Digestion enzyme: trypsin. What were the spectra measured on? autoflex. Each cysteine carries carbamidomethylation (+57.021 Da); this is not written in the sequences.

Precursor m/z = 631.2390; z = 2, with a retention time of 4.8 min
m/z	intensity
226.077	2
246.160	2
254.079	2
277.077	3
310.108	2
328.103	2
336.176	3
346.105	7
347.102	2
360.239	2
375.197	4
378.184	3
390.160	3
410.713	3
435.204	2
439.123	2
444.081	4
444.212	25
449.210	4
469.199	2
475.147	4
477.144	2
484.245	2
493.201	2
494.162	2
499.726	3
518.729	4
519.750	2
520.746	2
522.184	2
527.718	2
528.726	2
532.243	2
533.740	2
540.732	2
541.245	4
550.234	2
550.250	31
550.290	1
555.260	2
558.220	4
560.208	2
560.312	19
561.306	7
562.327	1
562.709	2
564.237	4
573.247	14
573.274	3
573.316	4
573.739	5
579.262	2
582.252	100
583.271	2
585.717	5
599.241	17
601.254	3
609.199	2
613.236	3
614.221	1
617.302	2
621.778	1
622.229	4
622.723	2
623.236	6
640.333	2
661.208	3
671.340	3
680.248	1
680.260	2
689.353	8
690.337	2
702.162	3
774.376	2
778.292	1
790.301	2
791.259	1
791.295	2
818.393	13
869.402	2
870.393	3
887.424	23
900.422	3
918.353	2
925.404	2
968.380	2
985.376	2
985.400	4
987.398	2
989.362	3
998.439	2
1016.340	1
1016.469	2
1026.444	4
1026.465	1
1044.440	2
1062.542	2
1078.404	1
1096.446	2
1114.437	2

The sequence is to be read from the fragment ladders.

The precursor m/z of 631.2390 at charge 2+ translates to a neutral mass of 1260.463 Da.

y ions read from the C-terminal end; the starting point is water plus a proton (19.018):
y2 246.160: +227.142 = perhaps A + R, or L/I + N, or Q + V (order unknown)
y3 375.197: +129.037 = E
y5 560.312: +185.115 = perhaps G + K (order unknown)
y6 689.353: +129.041 = E
y7 818.393: +129.040 = E
y8 985.400: +167.007 = S(+79.97)
y9 1114.437: +129.037 = E
From the final y ion to the whole peptide (MH+): 147.03 = M(+15.99)

b ions: N-terminus first, starting mass one proton (1.007):
b? 444.081: +443.074 = a gap that this step does not resolve
b? 702.162: +258.081 = possibly E + E
b? 1016.340: +314.178 = perhaps K + W (order unknown)
What is left from the last b ion to MH+ less water: 227.12 = perhaps A + R, or L/I + N, or Q + V (order unknown)

Putting the steps together: M[Oxidation]ES[Phospho]EE[185.115]E[227.142]. This is not a full sequence.

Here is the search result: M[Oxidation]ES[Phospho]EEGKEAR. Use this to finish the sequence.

GK weighs 185.116, for the gap of 185.115.
AR weighs 227.138, for the gap of 227.142.
Peptide mass: 1260.469 Da (calculated).

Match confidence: 0.99
Labelled peaks:
mz,ion
246.160,y2
336.176,y6-H2O++
346.105,b3-H3PO4
375.197,y3
444.081,b3
444.212,y8-H3PO4++
475.147,b4-H3PO4
493.201,y8++
560.312,y5
582.252,parent-H3PO4++
599.241,parent-CH4SO++
622.229,parent-H2O++
622.723,parent-NH3++
661.208,b6-H3PO4
671.340,y6-H2O
689.353,y6
702.162,b5
818.393,y7
887.424,y8-H3PO4
918.353,b8-H3PO4
968.380,y8-NH3
985.400,y8
1016.340,b8
1016.469,y9-H3PO4
1114.437,y9